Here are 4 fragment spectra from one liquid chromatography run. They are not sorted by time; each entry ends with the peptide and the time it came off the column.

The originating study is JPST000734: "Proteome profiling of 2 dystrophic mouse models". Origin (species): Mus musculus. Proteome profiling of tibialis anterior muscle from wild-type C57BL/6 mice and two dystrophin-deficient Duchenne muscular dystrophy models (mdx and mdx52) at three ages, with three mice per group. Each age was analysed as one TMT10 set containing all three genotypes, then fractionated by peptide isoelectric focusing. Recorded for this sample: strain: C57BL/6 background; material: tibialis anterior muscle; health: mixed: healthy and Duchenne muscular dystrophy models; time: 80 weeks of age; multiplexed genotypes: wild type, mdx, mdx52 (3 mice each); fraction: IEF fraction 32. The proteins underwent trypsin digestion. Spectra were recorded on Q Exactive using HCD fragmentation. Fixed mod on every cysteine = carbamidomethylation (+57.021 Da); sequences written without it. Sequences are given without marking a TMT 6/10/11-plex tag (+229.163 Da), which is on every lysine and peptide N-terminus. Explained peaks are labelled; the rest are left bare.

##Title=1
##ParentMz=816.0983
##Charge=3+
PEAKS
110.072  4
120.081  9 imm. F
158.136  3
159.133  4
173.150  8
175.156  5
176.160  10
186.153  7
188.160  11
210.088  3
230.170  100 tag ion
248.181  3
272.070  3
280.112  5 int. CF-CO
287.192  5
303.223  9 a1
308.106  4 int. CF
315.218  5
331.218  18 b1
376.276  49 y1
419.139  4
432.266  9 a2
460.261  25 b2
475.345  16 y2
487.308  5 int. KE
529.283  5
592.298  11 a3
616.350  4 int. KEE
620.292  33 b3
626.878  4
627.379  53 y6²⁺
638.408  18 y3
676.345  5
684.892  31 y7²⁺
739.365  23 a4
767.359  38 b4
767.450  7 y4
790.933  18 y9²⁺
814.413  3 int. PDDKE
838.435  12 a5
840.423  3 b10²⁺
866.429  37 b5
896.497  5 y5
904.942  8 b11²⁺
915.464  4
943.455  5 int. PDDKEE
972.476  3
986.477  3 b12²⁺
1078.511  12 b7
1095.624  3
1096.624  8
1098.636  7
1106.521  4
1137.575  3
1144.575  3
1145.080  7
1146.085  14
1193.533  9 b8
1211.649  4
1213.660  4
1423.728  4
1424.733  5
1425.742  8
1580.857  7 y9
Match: TECFVPDDKEEYVK, secure
Retention time: 41.3 min

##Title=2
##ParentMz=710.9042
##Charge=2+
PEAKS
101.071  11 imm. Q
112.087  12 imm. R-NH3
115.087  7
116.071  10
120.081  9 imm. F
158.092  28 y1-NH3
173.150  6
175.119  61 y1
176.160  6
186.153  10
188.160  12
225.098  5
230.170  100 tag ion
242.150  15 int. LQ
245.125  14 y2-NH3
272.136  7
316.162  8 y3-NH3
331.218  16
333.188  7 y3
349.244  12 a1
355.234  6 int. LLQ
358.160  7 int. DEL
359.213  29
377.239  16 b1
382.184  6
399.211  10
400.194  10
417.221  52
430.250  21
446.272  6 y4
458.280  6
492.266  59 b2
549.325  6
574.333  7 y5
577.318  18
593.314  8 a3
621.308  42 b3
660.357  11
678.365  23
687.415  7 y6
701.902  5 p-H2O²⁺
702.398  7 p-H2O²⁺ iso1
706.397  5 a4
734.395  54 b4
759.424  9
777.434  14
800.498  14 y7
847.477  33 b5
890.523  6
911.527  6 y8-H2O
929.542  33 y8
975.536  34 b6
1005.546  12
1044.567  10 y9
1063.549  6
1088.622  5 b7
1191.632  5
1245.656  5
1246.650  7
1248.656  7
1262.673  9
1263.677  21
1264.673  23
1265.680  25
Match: FDELLQLASR, secure
Probable co-eluting peptide: EAFTVIDQNR/2 at m/z 711.38, with 417.22 -> y3; 430.25 -> b2; 577.32 -> b3; 678.37 -> b4; 777.43 -> b5; 890.52 -> b6; 1005.55 -> b7; 1063.55 -> y9
Retention time: 58.5 min

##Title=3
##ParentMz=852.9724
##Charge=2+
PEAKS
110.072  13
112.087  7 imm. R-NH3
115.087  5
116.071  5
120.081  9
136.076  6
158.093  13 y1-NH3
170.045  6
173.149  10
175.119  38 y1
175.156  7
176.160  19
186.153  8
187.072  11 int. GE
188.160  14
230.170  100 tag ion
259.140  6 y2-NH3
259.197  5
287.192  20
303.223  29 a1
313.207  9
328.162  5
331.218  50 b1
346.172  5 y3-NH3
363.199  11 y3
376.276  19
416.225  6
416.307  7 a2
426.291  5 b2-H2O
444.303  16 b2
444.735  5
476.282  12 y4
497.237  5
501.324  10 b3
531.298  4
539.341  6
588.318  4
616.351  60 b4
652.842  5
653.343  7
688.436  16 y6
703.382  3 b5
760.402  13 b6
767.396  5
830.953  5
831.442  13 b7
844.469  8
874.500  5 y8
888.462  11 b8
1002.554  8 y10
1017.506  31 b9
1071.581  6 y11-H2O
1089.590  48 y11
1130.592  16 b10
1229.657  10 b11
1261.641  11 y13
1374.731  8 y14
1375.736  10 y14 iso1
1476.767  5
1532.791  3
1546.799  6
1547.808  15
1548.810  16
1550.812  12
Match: TLGDSGAGELVLSTR, secure
Retention time: 45.8 min

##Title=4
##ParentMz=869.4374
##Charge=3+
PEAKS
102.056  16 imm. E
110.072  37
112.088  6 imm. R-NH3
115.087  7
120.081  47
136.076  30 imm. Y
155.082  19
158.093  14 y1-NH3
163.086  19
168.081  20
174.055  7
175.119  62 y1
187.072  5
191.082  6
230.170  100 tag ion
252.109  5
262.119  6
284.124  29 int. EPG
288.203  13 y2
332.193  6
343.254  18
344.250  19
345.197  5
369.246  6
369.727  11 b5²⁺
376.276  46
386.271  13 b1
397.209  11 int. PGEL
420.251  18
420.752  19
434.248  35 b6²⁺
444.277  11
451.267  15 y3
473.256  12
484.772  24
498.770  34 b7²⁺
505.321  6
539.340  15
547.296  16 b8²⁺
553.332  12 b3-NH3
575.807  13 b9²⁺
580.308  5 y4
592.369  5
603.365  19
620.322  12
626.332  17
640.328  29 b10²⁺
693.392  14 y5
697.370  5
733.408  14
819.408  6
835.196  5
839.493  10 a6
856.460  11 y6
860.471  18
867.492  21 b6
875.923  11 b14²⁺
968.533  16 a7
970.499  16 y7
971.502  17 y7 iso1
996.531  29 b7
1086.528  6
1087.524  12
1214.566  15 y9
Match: RPSPAEEPGELEDNYLEYLR, secure
Retention time: 47.9 min